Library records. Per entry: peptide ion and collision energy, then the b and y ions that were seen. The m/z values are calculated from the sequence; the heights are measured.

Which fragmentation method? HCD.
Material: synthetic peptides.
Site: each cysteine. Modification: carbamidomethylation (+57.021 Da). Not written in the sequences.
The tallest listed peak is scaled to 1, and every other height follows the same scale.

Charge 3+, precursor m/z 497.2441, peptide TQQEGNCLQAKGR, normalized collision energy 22
- mz 230.114 | relInt 0.320 | ion b2
- mz 358.172 | relInt 0.030 | ion b3
- mz 416.727 | relInt 0.010 | ion y7++
- mz 431.272 | relInt 0.010 | ion y4
- mz 473.748 | relInt 0.010 | ion y8++
- mz 487.215 | relInt 0.020 | ion b4
- mz 502.259 | relInt 0.170 | ion y9++
- mz 559.331 | relInt 0.020 | ion y5
- mz 566.780 | relInt 0.240 | ion y10++
- mz 630.809 | relInt 1.000 | ion y11++
- mz 694.839 | relInt 0.010 | ion y12++

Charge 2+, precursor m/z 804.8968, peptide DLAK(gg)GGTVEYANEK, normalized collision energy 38
- mz 147.113 | relInt 0.180 | ion y1
- mz 229.118 | relInt 0.740 | ion b2
- mz 276.155 | relInt 0.200 | ion y2
- mz 300.155 | relInt 0.190 | ion b3
- mz 390.198 | relInt 0.540 | ion y3
- mz 461.235 | relInt 0.560 | ion y4
- mz 542.293 | relInt 0.080 | ion b4
- mz 624.299 | relInt 0.610 | ion y5
- mz 655.323 | relInt 0.060 | ion y11++
- mz 753.341 | relInt 0.380 | ion y6
- mz 757.384 | relInt 0.040 | ion b7
- mz 852.410 | relInt 0.200 | ion y7
- mz 953.457 | relInt 0.100 | ion y8
- mz 1010.479 | relInt 0.210 | ion y9
- mz 1067.500 | relInt 1.000 | ion y10
- mz 1309.638 | relInt 0.090 | ion y11
- mz 1380.675 | relInt 0.020 | ion y12

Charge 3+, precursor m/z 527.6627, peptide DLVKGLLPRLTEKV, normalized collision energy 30
- mz 118.086 | relInt 0.180 | ion y1
- mz 229.118 | relInt 0.550 | ion b2
- mz 246.181 | relInt 0.120 | ion y2
- mz 328.187 | relInt 0.140 | ion b3
- mz 421.758 | relInt 0.040 | ion y7++
- mz 478.300 | relInt 0.040 | ion y8++
- mz 496.816 | relInt 0.030 | ion b9++
- mz 513.303 | relInt 0.070 | ion b5
- mz 534.842 | relInt 0.020 | ion y9++
- mz 553.358 | relInt 0.020 | ion b10++
- mz 563.353 | relInt 0.630 | ion y10++
- mz 603.882 | relInt 0.090 | ion b11++
- mz 626.387 | relInt 0.150 | ion b6
- mz 627.401 | relInt 1.000 | ion y11++
- mz 668.403 | relInt 0.650 | ion b12++
- mz 676.935 | relInt 0.440 | ion y12++
- mz 732.451 | relInt 0.400 | ion b13++
- mz 739.471 | relInt 0.060 | ion b7
- mz 842.509 | relInt 0.110 | ion y7
- mz 955.594 | relInt 0.020 | ion y8
- mz 1125.699 | relInt 0.040 | ion y10

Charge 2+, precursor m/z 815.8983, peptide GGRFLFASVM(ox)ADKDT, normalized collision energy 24
- mz 363.187 | relInt 0.188 | ion y3
- mz 531.304 | relInt 0.062 | ion b5
- mz 549.251 | relInt 0.062 | ion y5
- mz 678.372 | relInt 0.125 | ion b6
- mz 698.856 | relInt 0.062 | ion b13++
- mz 749.409 | relInt 0.125 | ion b7
- mz 756.369 | relInt 1.000 | ion b14++
- mz 935.510 | relInt 0.188 | ion b9
- mz 1082.545 | relInt 0.125 | ion b10
- mz 1153.582 | relInt 0.125 | ion b11
- mz 1268.609 | relInt 0.188 | ion b12

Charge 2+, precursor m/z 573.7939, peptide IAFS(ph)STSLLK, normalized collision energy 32
- mz 147.113 | relInt 0.510 | ion y1
- mz 185.128 | relInt 1.000 | ion b2
- mz 260.197 | relInt 0.310 | ion y2
- mz 373.281 | relInt 0.100 | ion y3
- mz 460.313 | relInt 0.210 | ion y4
- mz 481.733 | relInt 0.300 | ion y8++
- mz 517.252 | relInt 0.100 | ion y9++
- mz 561.361 | relInt 0.200 | ion y5
- mz 648.393 | relInt 0.430 | ion y6
- mz 815.391 | relInt 0.510 | ion y7
- mz 962.459 | relInt 0.200 | ion y8
- mz 1033.497 | relInt 0.430 | ion y9

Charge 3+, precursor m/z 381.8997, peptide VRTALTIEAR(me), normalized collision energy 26
- mz 189.135 | relInt 0.110 | ion y1
- mz 214.634 | relInt 0.010 | ion b4++
- mz 251.653 | relInt 0.070 | ion y4++
- mz 256.177 | relInt 0.020 | ion b2
- mz 260.172 | relInt 0.350 | ion y2
- mz 302.177 | relInt 0.020 | ion y5++
- mz 321.700 | relInt 0.070 | ion b6++
- mz 357.224 | relInt 0.040 | ion b3
- mz 389.214 | relInt 1.000 | ion y3
- mz 428.262 | relInt 0.330 | ion b4
- mz 502.298 | relInt 0.410 | ion y4
- mz 541.346 | relInt 0.470 | ion b5
- mz 603.346 | relInt 0.200 | ion y5
- mz 642.393 | relInt 0.400 | ion b6
- mz 755.477 | relInt 0.040 | ion b7

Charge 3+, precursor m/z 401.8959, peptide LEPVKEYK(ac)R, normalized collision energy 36
- mz 175.119 | relInt 0.250 | ion y1
- mz 243.134 | relInt 0.130 | ion b2
- mz 345.224 | relInt 0.090 | ion y2
- mz 383.216 | relInt 0.200 | ion y5++
- mz 432.751 | relInt 0.060 | ion y6++
- mz 481.277 | relInt 0.040 | ion y7++
- mz 508.288 | relInt 0.430 | ion y3
- mz 637.330 | relInt 0.740 | ion y4
- mz 765.425 | relInt 1.000 | ion y5
- mz 864.494 | relInt 0.360 | ion y6

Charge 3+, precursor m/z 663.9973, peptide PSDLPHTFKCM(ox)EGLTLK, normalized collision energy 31
- mz 147.113 | relInt 0.657 | ion y1
- mz 185.092 | relInt 0.232 | ion b2
- mz 260.197 | relInt 0.313 | ion y2
- mz 300.119 | relInt 1.000 | ion b3
- mz 324.161 | relInt 0.071 | ion b6++
- mz 361.245 | relInt 0.182 | ion y3
- mz 374.685 | relInt 0.071 | ion b7++
- mz 413.203 | relInt 0.293 | ion b4
- mz 474.329 | relInt 0.040 | ion y4
- mz 484.233 | relInt 0.061 | ion y8++
- mz 510.256 | relInt 0.151 | ion b5
- mz 531.350 | relInt 0.121 | ion y5
- mz 548.280 | relInt 0.111 | ion y9++
- mz 621.815 | relInt 0.040 | ion y10++
- mz 647.315 | relInt 0.151 | ion b6
- mz 660.393 | relInt 0.051 | ion y6
- mz 672.339 | relInt 0.101 | ion y11++
- mz 740.868 | relInt 0.162 | ion y12++
- mz 789.394 | relInt 0.586 | ion y13++
- mz 807.428 | relInt 0.051 | ion y7
- mz 845.936 | relInt 0.131 | ion y14++
- mz 895.431 | relInt 0.141 | ion b8
- mz 903.450 | relInt 0.374 | ion y15++
- mz 946.966 | relInt 0.283 | ion y16++
- mz 967.459 | relInt 0.141 | ion y8
- mz 1095.554 | relInt 0.101 | ion y9
- mz 1242.622 | relInt 0.051 | ion y10
- mz 1343.670 | relInt 0.061 | ion y11

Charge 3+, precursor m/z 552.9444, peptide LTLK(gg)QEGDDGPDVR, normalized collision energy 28
- mz 175.119 | relInt 0.140 | ion y1
- mz 215.139 | relInt 0.670 | ion b2
- mz 243.637 | relInt 0.170 | ion y4++
- mz 272.148 | relInt 0.140 | ion y5++
- mz 274.187 | relInt 1.000 | ion y2
- mz 389.214 | relInt 0.110 | ion y3
- mz 486.267 | relInt 0.340 | ion y4
- mz 500.259 | relInt 0.060 | ion b8++
- mz 543.289 | relInt 0.840 | ion y5
- mz 570.361 | relInt 0.090 | ion b4
- mz 658.315 | relInt 0.470 | ion y6
- mz 665.305 | relInt 0.430 | ion y11++
- mz 721.847 | relInt 0.430 | ion y12++
- mz 772.371 | relInt 0.170 | ion y13++
- mz 830.364 | relInt 0.530 | ion y8
- mz 959.406 | relInt 0.290 | ion y9
- mz 1087.465 | relInt 0.280 | ion y10

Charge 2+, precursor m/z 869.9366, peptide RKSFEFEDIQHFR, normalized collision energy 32
- mz 175.119 | relInt 0.340 | ion y1
- mz 285.203 | relInt 0.040 | ion b2
- mz 322.187 | relInt 0.110 | ion y2
- mz 459.246 | relInt 0.080 | ion y3
- mz 520.246 | relInt 0.050 | ion b8++
- mz 576.788 | relInt 0.020 | ion b9++
- mz 587.305 | relInt 0.040 | ion y4
- mz 640.817 | relInt 0.020 | ion b10++
- mz 648.346 | relInt 0.160 | ion b5
- mz 700.389 | relInt 1.000 | ion y5
- mz 709.347 | relInt 0.120 | ion b11++
- mz 782.881 | relInt 0.120 | ion b12++
- mz 791.886 | relInt 0.130 | ion y12++
- mz 795.415 | relInt 0.040 | ion b6
- mz 815.416 | relInt 0.170 | ion y6
- mz 924.457 | relInt 0.110 | ion b7
- mz 944.458 | relInt 0.040 | ion y7
- mz 1039.484 | relInt 0.810 | ion b8
- mz 1091.527 | relInt 0.200 | ion y8
- mz 1152.568 | relInt 0.080 | ion b9
- mz 1220.569 | relInt 0.070 | ion y9
- mz 1280.627 | relInt 0.220 | ion b10
- mz 1367.638 | relInt 0.070 | ion y10
- mz 1417.686 | relInt 0.060 | ion b11
- mz 1454.670 | relInt 0.160 | ion y11
- mz 1564.754 | relInt 0.100 | ion b12
- mz 1582.765 | relInt 0.150 | ion y12

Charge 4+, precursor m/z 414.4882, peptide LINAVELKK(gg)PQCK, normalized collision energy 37
- mz 147.113 | relInt 0.260 | ion y1
- mz 227.175 | relInt 0.200 | ion b2
- mz 307.143 | relInt 0.440 | ion y2
- mz 341.218 | relInt 0.230 | ion b3
- mz 412.255 | relInt 0.110 | ion b4
- mz 435.202 | relInt 0.060 | ion y3
- mz 451.747 | relInt 0.140 | ion y6++
- mz 508.289 | relInt 0.250 | ion y7++
- mz 532.255 | relInt 1.000 | ion y4
- mz 572.811 | relInt 0.050 | ion y8++
- mz 774.393 | relInt 0.240 | ion y5
- mz 902.488 | relInt 0.130 | ion y6
- mz 1015.572 | relInt 0.070 | ion y7

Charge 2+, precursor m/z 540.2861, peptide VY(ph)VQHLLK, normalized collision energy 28
- mz 147.113 | relInt 0.430 | ion y1
- mz 260.197 | relInt 0.340 | ion y2
- mz 343.105 | relInt 1.000 | ion b2
- mz 354.149 | relInt 0.230 | ion b5++
- mz 369.237 | relInt 0.010 | ion y6++
- mz 373.281 | relInt 0.170 | ion y3
- mz 410.691 | relInt 0.290 | ion b6++
- mz 442.174 | relInt 0.210 | ion b3
- mz 467.233 | relInt 0.050 | ion b7++
- mz 490.752 | relInt 0.600 | ion y7++
- mz 510.340 | relInt 0.330 | ion y4
- mz 570.232 | relInt 0.120 | ion b4
- mz 638.398 | relInt 0.320 | ion y5
- mz 707.291 | relInt 0.370 | ion b5
- mz 737.467 | relInt 0.960 | ion y6
- mz 820.375 | relInt 0.470 | ion b6
- mz 933.459 | relInt 0.400 | ion b7
- mz 980.497 | relInt 0.630 | ion y7